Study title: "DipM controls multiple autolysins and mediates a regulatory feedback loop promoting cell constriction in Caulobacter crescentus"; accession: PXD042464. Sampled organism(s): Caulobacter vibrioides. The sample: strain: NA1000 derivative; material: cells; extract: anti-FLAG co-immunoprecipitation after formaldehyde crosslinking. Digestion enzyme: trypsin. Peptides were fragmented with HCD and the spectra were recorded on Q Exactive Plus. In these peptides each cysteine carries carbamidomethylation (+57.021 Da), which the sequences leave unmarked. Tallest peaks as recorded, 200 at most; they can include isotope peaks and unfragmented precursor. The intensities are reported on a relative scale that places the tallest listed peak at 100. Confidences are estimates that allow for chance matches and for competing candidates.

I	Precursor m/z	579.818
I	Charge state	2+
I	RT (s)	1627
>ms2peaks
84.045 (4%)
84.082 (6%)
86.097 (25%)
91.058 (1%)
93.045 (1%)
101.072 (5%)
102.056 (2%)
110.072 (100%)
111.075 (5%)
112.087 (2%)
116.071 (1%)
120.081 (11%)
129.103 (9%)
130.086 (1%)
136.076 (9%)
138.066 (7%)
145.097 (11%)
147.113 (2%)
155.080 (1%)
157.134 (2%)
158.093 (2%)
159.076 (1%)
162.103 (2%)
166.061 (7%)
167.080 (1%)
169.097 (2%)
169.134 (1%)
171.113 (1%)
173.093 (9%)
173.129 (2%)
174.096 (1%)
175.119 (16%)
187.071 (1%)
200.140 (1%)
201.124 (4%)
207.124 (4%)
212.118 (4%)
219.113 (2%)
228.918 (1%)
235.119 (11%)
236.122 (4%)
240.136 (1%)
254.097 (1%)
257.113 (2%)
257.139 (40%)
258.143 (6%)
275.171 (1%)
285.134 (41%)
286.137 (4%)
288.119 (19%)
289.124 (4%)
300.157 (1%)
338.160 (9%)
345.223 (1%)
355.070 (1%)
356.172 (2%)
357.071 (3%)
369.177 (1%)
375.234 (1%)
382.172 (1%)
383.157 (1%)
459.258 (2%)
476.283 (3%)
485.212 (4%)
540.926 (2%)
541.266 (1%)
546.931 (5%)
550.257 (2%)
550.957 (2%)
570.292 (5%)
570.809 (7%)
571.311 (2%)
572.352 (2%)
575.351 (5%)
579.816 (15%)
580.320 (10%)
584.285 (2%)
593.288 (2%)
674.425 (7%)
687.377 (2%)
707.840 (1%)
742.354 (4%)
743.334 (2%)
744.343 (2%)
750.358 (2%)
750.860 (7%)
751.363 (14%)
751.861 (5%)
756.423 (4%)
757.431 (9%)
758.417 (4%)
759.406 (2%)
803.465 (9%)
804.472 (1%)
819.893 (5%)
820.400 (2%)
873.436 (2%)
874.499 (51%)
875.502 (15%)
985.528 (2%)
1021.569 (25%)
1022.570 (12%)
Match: HFAEVVTSIR (99%)
Matched intensity: 65%
Cleavages seen: 8 of 9
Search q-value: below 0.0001
Species: Caulobacter vibrioides
Order not shown by the fragments: S8-I9
Peaks accounted for: E-H2O immonium at 84.045, L/I immonium at 86.097, E immonium at 102.056, H immonium at 110.072, H immonium isotope at 111.075, R-NH3 immonium at 112.087, F immonium at 120.081, y1-NH3 at 158.093, internal-VT-CO at 173.129, y1 at 175.119, internal-VT at 201.124, internal-FA at 219.113, a2 at 257.139, a2 isotope at 258.143, b2 at 285.134, b2 isotope at 286.137, internal-AEV at 300.157, b3-H2O at 338.160, b3 at 356.172, y3 at 375.234, y4-NH3 at 459.258, y4 at 476.283, b4 at 485.212, precursor-H2O++ at 570.809, precursor-H2O++ isotope at 571.311, y5 at 575.351, precursor++ at 579.816, precursor++ isotope at 580.320, b5 at 584.285, y6 at 674.425, y7 at 803.465, y7 isotope at 804.472, y8 at 874.499, y8 isotope at 875.502, y9 at 1021.569, y9 isotope at 1022.570
Likely interfering peptide: QGVDADINGLR/2 at m/z 579.30, with y3 at 345.223, y5 at 572.352, y6 at 687.377, y7 at 758.417